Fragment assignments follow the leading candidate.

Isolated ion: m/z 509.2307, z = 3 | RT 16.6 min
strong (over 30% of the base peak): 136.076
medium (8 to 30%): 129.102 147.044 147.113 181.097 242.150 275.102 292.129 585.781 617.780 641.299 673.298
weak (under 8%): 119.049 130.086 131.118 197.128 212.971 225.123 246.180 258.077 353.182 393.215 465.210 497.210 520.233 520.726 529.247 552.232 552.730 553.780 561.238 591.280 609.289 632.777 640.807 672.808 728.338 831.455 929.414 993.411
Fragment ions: y1-H2O at 129.102, y1-NH3 at 130.086, immonium Y at 136.076, y1 at 147.113, internal QL at 242.150, y2 at 246.180, b2-NH3 at 275.102, b2 at 292.129, y3 at 393.215, y8-CH4SO(2+) at 465.210, y8(2+) at 497.210, y9-H2O(2+) at 552.232, y9-NH3(2+) at 552.730, y9(2+) at 561.238, y10-CH4SO(2+) at 585.781, y5-CH4SO at 591.280, y10(2+) at 617.780, y11-H2O(2+) at 672.808, y11-NH3(2+) at 673.298, y6-CH4SO at 728.338, y8-CH4SO at 929.414, y8 at 993.411
Top candidate: YQLQSNHM[Oxidation]DM[Oxidation]VK [99%]
Mods: oxidation on M8 and oxidation on M10 | Chemical formula: C63H100N18O22S2 | Precursor mass error: +0.1 ppm | Residues whose order the peaks leave open: Y1-Q2, S5-D9

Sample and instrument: The sample was sourced from Bos taurus. The sample: strain: German Holstein; material: kidney cortex and medulla; medium: total mixed ration, 15% crude protein. The digestion used trypsin. Instrument of acquisition: Q Exactive HF.